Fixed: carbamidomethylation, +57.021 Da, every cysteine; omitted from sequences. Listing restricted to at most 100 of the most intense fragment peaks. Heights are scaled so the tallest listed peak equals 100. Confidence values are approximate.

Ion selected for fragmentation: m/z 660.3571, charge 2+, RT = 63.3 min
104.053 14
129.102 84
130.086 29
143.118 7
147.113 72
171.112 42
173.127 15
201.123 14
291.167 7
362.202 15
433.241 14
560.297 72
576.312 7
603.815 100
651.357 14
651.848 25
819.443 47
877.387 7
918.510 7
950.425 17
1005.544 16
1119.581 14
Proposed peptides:
- LSNSVSRPFGGAK (0.99)
Modified residues: none
Monoisotopic mass: 1318.6993 Da
Precursor error: +0.2 ppm
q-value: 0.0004
From protein: DNA helicase II (uvrD, Q88C31)
Protein's organism: Pseudomonas putida
Observed mass: 1318.700 Da
Stretches of unproven order: S6-R7, P8-A12
Peak identities: 129.10 -> y1-H2O; 130.09 -> y1-NH3; 147.11 -> y1; 173.13 -> a2; 201.12 -> b2; 560.30 -> y11++; 576.31 -> y6; 603.82 -> y12++; 651.36 -> precursor-H2O++; 651.85 -> precursor-NH3++; 819.44 -> y8; 918.51 -> y9; 1005.54 -> y10; 1119.58 -> y11

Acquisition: Species of origin: Pseudomonas putida KT2440. Conditions of this sample: strain: PaW85 (KT2440 isogenic); material: whole cells; genotype: truA deletion; medium: M9 glucose + casamino acids; time: mid-log phase. Proteins were subjected to digestion with trypsin. Mass spectrometer used: LTQ Orbitrap XL.